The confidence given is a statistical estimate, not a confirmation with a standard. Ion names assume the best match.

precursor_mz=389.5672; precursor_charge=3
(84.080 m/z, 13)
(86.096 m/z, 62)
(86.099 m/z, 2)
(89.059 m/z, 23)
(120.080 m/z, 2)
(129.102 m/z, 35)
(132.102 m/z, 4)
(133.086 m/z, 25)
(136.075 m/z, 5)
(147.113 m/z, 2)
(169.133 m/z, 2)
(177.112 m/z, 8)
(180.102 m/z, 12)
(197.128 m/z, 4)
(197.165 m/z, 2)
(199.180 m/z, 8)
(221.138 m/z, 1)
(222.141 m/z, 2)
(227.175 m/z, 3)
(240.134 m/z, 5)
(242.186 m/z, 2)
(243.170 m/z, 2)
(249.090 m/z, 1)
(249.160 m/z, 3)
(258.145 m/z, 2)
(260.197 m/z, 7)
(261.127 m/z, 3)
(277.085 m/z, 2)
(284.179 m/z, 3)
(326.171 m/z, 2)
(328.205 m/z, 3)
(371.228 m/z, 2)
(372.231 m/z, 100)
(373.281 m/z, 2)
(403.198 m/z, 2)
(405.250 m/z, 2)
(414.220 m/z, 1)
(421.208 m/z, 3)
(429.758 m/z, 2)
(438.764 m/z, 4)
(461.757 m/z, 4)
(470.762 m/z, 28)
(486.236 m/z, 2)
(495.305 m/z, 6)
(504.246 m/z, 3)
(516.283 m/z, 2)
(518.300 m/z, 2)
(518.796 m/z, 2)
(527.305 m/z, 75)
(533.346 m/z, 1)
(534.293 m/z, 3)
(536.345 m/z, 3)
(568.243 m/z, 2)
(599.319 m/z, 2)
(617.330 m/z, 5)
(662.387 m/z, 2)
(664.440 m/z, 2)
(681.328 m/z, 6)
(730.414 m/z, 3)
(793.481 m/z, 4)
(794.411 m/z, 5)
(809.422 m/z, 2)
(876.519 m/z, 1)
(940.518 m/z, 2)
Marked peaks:
ion	m/z
y8++	527.305
imm. L/I	86.096
y7++	470.762
imm. K-NH3	84.080
a2+	199.180
y2+	260.197
y8-CH4SO++	495.305
EK-H2O internal	240.134
imm. Y	136.075
b6+	794.411
y7-H2O++	461.757
y7-CH4SO++	438.764
y6+	793.481
y1+	132.102
EKY internal	421.208
b2+	227.175
LM[+15.9949] internal	261.127
y4+	536.345
b6-CH4SO+	730.414
EKYL internal	534.293
y2-H2O+	242.186
M[+15.9949]EKY internal	568.243
y8-NH3++	518.796
EK internal	258.145
KYL internal	405.250
EKY-H2O internal	403.198
M[+15.9949]E internal	277.085
y5+	664.440
y2-NH3+	243.170
b8++	518.300
y3+	373.281
y7+	940.518
M[+15.9949]E-CO internal	249.090
y7-CH4SO+	876.519
KYLK internal	533.346
Matches:
- ILM[+15.9949]EKYLKL: 0.99
Elemental formula: C55H95N11O14S; Monoisotopic mass: 1165.6781 Da; Protein match: Integrator complex subunit 3 (INTS3, Q68E01); Location: 129-137; Neutral mass: 1165.680 Da; Order not shown by the fragments: none

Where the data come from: The specimen is from Homo sapiens. Experimental condition: run type: fraction series; strain: SK-N-MC expressing HLA-A*02:01; material: cells; health: Ewing sarcoma; treatment: interferon gamma; dose: 100 IU/mL; time: 24 h; extract: HLA class I peptides (bb7.2 immunoprecipitation); fraction: 9. Note that the peptides were measured with no protease digestion. Instrument: Orbitrap Fusion; fragmentation: HCD.